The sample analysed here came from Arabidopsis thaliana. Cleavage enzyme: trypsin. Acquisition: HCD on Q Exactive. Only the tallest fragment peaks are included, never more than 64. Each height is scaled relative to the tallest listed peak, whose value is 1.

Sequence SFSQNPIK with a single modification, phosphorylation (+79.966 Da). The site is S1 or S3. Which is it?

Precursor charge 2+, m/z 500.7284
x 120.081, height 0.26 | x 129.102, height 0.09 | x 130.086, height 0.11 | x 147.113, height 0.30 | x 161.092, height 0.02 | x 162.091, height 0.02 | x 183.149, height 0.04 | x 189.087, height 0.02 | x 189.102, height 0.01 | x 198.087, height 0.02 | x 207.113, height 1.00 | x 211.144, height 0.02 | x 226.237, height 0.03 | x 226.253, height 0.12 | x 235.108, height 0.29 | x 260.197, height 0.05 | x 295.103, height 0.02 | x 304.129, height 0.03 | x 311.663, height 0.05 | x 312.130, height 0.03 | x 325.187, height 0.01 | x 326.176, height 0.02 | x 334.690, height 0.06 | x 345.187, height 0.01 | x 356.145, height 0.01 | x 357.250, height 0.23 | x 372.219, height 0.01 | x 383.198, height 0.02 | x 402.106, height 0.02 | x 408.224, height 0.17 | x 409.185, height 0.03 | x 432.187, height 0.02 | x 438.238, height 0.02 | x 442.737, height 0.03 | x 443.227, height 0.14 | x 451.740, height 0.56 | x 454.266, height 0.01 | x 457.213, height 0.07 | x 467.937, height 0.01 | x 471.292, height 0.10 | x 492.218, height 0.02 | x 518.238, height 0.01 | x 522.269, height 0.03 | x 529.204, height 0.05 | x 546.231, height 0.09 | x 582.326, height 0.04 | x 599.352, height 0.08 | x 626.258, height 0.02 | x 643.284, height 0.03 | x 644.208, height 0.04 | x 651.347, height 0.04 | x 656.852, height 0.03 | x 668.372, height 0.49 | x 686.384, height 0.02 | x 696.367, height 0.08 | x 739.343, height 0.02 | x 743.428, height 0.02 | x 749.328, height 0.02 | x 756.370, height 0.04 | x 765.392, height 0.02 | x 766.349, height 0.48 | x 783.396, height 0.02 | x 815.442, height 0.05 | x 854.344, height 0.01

The site turns out to be S3: SFS[Phospho]QNPIK. Take b2 at 235.108, y7(2+) at 457.213 and y6 at 766.349: this evidence fits S3 and not S1.

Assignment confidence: 99%
Labelled peaks: 120.081 = imm. F | 129.102 = y1-H2O | 130.086 = y1-NH3 | 147.113 = y1 | 183.149 = internal-PI-CO | 207.113 = a2 | 211.144 = internal-PI | 235.108 = b2 | 260.197 = y2 | 304.129 = b3-H3PO4 | 325.187 = internal-NPI | 334.690 = y6-H3PO4(2+) | 357.250 = y3 | 402.106 = b3 | 408.224 = y7-H3PO4(2+) | 432.187 = b4-H3PO4 | 451.740 = prec-H3PO4(2+) | 454.266 = y4-NH3 | 457.213 = y7(2+) | 471.292 = y4 | 492.218 = prec-NH3(2+) | 546.231 = b5-H3PO4 | 582.326 = y5-NH3 | 599.352 = y5 | 643.284 = b6-H3PO4 | 644.208 = b5 | 668.372 = y6-H3PO4 | 749.328 = y6-NH3 | 756.370 = b7-H3PO4 | 766.349 = y6 | 815.442 = y7-H3PO4 | 854.344 = b7